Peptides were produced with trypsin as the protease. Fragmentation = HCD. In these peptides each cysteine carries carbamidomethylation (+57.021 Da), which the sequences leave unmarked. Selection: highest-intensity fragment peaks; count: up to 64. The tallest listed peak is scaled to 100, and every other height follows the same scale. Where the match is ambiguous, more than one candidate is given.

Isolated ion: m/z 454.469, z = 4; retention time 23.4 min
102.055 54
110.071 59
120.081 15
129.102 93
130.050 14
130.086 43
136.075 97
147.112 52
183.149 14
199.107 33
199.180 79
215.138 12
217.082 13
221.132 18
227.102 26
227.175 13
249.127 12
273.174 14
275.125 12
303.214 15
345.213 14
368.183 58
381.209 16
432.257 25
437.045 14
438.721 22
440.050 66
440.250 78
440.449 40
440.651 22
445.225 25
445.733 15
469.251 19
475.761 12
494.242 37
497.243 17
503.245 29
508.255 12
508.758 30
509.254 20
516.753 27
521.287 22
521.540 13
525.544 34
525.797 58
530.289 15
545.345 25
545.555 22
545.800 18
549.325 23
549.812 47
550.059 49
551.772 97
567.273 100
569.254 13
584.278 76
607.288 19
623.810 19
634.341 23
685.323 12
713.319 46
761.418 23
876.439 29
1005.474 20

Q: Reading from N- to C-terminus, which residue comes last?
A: K (lysine).

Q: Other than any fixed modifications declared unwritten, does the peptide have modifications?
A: The answer is no.

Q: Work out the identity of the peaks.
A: 147.11: y1 | 303.21: y2 | 432.26: y3 | 545.35: y4 | 273.17: y4^2 | 761.42: y6 | 381.21: y6^2 | 876.44: y7 | 438.72: y7^2 | 1005.47: y8 | 503.25: y8^2 | 551.77: y9^2 | 368.18: y9^3 | 469.25: b5 | 584.28: b6 | 713.32: b7 | 129.10: y1-H2O | 130.09: y1-NH3 | 494.24: y8-H2O^2 | 607.29: y10-H2O^2 | 685.32: a7 | 497.24: int. PRGAD | 102.06: imm. E

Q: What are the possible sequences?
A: SPRGADEPEDSELERK (0.99)

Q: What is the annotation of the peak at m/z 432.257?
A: mz=432.257; ion=y3; description=the last 3 residues (ERK), charge 1+

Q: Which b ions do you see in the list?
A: b5, b6 and b7.

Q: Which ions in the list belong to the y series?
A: y1, y2, y3, y4, y6, y7, y8 and y9.